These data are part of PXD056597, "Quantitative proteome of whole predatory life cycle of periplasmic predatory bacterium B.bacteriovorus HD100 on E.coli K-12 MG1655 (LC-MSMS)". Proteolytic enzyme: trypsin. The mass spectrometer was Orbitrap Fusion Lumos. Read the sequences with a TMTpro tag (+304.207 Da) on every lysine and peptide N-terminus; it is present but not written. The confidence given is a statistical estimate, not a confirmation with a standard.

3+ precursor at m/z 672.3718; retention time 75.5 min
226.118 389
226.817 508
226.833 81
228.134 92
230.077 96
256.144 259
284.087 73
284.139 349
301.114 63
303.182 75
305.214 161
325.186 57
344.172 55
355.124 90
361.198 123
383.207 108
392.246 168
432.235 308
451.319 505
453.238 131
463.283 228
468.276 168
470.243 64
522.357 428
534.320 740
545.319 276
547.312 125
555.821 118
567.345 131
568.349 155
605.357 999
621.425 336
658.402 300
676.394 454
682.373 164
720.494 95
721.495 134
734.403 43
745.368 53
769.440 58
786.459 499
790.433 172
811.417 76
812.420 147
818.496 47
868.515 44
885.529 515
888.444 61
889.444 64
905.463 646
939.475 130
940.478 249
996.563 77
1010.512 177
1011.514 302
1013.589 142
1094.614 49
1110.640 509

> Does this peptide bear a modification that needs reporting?
Nope.

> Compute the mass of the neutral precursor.
That works out to 2014.094 Da: (m/z − 1.00728) × 3.

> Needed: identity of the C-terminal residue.
The residue is arginine (R).

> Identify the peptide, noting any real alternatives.
SAAAANDPQVQLLAWR
Assignment confidence: 0.99
Alternatives: none in contention

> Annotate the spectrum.
361.20: y2
432.24: y3
545.32: y4
658.40: y5
786.46: y6
885.53: y7
1013.59: y8
1110.64: y9
555.82: y9^2
392.25: b1
463.28: b2
534.32: b3
605.36: b4
676.39: b5
790.43: b6
905.46: b7
344.17: y2-NH3
769.44: y6-NH3
996.56: y8-NH3
547.31: y9-NH3^2
888.44: b7-NH3
226.12: internal PQ
228.13: internal QV
230.08: internal ND
301.11: internal AND
325.19: internal PQV
305.21: tag ion
889.44: b7-NH3 iso1
Further peaks fit a co-eluting peptide: YVDEQAPWVVAK/3 at m/z 671.72, with y1 451.32, y2 522.36, b2 567.35, y3 621.43, b3 682.37, y4 720.49, b4 811.42, b5 939.48, b6 1010.51